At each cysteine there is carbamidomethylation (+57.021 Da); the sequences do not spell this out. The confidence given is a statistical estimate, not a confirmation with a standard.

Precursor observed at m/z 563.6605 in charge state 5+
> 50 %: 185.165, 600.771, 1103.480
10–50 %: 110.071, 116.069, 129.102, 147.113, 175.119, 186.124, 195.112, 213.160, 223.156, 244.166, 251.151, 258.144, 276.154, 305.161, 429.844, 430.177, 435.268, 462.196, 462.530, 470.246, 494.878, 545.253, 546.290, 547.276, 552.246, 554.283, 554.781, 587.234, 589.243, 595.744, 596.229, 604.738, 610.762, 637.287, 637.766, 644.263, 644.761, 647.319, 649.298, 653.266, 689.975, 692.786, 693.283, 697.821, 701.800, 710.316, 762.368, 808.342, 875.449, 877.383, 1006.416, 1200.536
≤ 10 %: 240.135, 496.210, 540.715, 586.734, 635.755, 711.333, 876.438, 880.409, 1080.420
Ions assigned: y1 +K = 147.113 | y2 +E = 276.154 | y6 = 762.368 | y7 +D = 877.383 | y8 +E = 1006.416 | y9 +P = 1103.480 | y9++ = 552.246 | y10 +P = 1200.536 | y10++ = 600.771 | y11++ +P = 649.298 | y12++ +P = 697.821 | b2 +VI = 213.160 | y1-H2O = 129.102 | y2-H2O = 258.144 | a2 = 185.165 | imm. H = 110.071
Suggested sequence: VIQWCTHHKDDPPPPEDDENKEK (90%)
Molecular formula: C121H180N34O42S | Error: -1.9 ppm | Explained intensity: 39% | Bond coverage: 10 of 22 | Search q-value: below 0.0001 | Precursor neutral mass: 2813.266 Da | Stretches of unproven order: V1-I2, Q3-D11, D18-K21

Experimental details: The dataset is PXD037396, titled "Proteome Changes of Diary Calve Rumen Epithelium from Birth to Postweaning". The sample was obtained from Bos taurus. Recorded for this sample: strain: Holstein; material: rumen epithelium. The peptides result from digestion with trypsin. MS instrument: Q Exactive HF | fragmentation: HCD.